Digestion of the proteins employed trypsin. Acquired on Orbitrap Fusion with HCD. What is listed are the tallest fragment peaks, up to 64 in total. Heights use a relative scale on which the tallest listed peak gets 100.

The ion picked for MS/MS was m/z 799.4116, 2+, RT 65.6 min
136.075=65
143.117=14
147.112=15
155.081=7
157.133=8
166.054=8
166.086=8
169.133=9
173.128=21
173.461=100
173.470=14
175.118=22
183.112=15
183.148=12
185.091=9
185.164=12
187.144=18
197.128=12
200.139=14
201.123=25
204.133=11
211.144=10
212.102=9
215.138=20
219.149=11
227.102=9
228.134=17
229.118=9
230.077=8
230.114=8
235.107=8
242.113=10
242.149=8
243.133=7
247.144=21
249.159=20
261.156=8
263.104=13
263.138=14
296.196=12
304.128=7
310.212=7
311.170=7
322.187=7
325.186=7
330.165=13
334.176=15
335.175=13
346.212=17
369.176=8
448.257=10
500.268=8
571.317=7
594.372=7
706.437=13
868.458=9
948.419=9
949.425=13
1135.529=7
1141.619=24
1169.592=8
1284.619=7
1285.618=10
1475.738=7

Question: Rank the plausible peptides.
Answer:
1. VTLDATESVAYIMGK | 0.99

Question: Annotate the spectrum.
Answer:
- 136.08: imm Y
- 147.11: y(1)+
- 173.13: a(2)+
- 183.11: b(2)-H2O+
- 201.12: b(2)+
- 204.13: y(2)+
- 296.20: b(3)-H2O+
- 330.17: TLD internal
- 334.18: VAY internal
- 335.18: y(3)+
- 448.26: y(4)+
- 500.27: b(5)+
- 868.46: y(8)+
- 1169.59: y(11)+
- 1284.62: y(12)+
- 1285.62: y(12)+ iso1

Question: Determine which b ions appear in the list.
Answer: b2 and b5.

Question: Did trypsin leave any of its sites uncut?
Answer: None present.